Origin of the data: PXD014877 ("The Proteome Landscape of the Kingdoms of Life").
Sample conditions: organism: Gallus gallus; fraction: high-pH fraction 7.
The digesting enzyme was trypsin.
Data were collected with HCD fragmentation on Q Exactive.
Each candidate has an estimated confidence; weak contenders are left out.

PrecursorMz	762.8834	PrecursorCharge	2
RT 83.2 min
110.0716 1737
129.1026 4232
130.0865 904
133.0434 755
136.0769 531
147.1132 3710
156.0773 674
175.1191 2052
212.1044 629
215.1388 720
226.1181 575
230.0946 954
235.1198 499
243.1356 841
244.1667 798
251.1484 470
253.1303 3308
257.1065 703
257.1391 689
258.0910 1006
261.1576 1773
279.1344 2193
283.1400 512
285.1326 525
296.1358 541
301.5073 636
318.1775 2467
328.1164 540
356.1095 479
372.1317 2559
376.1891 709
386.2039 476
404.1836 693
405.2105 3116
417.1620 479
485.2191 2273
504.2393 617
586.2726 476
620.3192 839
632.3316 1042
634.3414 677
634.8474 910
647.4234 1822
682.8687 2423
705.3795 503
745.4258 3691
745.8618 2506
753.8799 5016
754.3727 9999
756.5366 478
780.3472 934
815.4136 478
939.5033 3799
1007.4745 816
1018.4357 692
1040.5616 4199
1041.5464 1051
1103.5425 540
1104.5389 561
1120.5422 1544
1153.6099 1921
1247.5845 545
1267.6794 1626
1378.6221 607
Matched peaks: 754.3727 -> precursor-NH3 2+; 753.8799 -> precursor-H2O 2+; 129.1026 -> y1-H2O; 939.5033 -> y8; 147.1132 -> y1; 745.4258 -> y7; 405.2105 -> y4; 372.1317 -> b3; 318.1775 -> y3; 682.8687 -> y12 2+; 485.2191 -> b4; 261.1576 -> y2; 110.0716 -> H immonium; 1267.6794 -> y11; 632.3316 -> y6; 258.0910 -> b2; 230.0946 -> a2; 780.3472 -> b6; 634.8474 -> y11 2+ iso1; 130.0865 -> y1-NH3; 620.3192 -> int PNLTH(+57.02); 1007.4745 -> b8; 133.0434 -> a1; 215.1388 -> int LT; 634.3414 -> y11 2+; 212.1044 -> int PN; 504.2393 -> b8 2+; 1104.5389 -> b9-NH3 iso1; 1247.5845 -> b11-NH3; 296.1358 -> int TH(+57.02); 1103.5425 -> b9-NH3; 586.2726 -> b5
Peptide matches: {"C(+57.02)PNLTH(+57.02)LNLSGNK": 0.90}
PTMs: carbamidomethylation on C1 and carbamidomethylation on H6; Chemical formula: C63H105N21O21S; Monoisotopic mass: 1523.7515 Da; Error: +0.5 ppm; Explained intensity: 64%; Bonds covered: 12 of 12; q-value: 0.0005